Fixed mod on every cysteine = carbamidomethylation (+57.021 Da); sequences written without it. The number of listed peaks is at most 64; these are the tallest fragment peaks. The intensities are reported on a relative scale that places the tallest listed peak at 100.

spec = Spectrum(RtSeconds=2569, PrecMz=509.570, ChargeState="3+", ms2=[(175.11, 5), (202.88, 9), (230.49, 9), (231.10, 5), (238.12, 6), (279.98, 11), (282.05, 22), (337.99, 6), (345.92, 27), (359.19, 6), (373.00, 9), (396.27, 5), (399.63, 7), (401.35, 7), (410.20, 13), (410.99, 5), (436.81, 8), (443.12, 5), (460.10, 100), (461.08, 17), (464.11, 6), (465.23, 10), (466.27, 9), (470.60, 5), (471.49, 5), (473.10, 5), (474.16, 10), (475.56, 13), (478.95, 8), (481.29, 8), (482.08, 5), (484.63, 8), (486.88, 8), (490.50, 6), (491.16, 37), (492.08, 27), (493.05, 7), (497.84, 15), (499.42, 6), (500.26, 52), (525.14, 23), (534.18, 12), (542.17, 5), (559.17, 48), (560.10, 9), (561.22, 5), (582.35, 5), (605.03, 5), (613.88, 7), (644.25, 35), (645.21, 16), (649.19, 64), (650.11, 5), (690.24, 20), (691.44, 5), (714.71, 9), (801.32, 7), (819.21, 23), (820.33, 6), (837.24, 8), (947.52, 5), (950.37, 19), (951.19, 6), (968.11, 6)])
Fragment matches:
* 175.11 = y1
* 230.49 = y4^2+
* 359.19 = b3
* 410.20 = y7^2+ or b7-H2O^2+
* 443.12 = y4-NH3
* 460.10 = y4
* 461.08 = y4 M+1
* 475.56 = b8-H2O^2+
* 484.63 = b8^2+
* 525.14 = b9-H2O^2+
* 534.18 = b9^2+
* 542.17 = y5-NH3
* 559.17 = y5
* 560.10 = y5 M+1
* 649.19 = y11^2+
* 690.24 = y6
* 691.44 = y6 M+1
* 819.21 = y7 or b7-H2O
* 837.24 = b7
Best candidate: ETKGYEEMVNNGR (near certain, 99%)
Elemental formula: C62H99N19O24S | Intensity explained: 44% | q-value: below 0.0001 | Source protein: Protein GlcG (glcG, P0AEQ1) | Position in protein: 71-83 | Organism: Escherichia coli | Residues whose order the peaks leave open: E1-T2, G4-E7, N10-G12

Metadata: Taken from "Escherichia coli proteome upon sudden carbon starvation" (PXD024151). Sample from Escherichia coli. Sample details: material: cells. enzyme=trypsin. Acquired on LTQ Orbitrap Elite with CID. Fragment m/z values are accurate only to about 0.5.